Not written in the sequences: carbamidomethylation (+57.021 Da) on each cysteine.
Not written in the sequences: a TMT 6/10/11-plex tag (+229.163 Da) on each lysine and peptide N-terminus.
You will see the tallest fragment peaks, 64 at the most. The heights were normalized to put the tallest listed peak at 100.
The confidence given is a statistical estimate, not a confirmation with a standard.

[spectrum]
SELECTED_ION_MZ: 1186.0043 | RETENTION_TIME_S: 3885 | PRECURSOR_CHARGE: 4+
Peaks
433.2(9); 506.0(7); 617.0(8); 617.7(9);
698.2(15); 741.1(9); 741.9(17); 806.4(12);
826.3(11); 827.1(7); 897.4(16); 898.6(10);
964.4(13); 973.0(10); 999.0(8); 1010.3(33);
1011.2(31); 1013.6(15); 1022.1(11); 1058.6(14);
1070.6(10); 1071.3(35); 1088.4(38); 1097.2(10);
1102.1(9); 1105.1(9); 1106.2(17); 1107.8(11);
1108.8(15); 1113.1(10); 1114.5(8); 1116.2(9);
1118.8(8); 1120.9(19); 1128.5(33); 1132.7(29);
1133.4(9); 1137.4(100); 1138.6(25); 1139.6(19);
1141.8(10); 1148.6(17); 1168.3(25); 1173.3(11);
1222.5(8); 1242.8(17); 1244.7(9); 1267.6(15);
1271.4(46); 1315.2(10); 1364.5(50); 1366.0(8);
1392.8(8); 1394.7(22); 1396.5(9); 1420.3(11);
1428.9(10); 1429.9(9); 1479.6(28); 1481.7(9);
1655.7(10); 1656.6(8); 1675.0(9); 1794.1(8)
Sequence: FTGYQAIQQQSSSETEGEGGNTADAS[Phospho]S[Phospho]EEEGDRVEEDGK [80%]
Measured neutral mass: 4739.988 Da
Assignments:
1364.5  y23++
1271.4  y21++
1071.3  y16++
1010.3  b7
1394.7  b10
1242.8  y20++
897.4  b6
698.2  b4
1013.6  y15++
1058.6  y27+++
964.4  y15-H3PO4++
806.4  y5
826.3  b5
1022.1  y16-H3PO4++
1428.9  b26-H3PO4++ or y24++
1315.2  y23-H3PO4++
1655.7  b13
1481.7  b11
433.2  y2
1244.7  y32+++
1656.6  b13 iso1
827.1  b5 iso1
506.0  b7++

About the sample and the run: The sample was sourced from Homo sapiens. Sample conditions: strain: HEK293T; material: cells; extract: phosphopeptide enrichment (Fe-NTA); fraction: 2. enzyme=trypsin. Instrument = Orbitrap Fusion Lumos; fragmentation = CID. Low-resolution MS/MS; allow 0.5 m/z on fragment masses.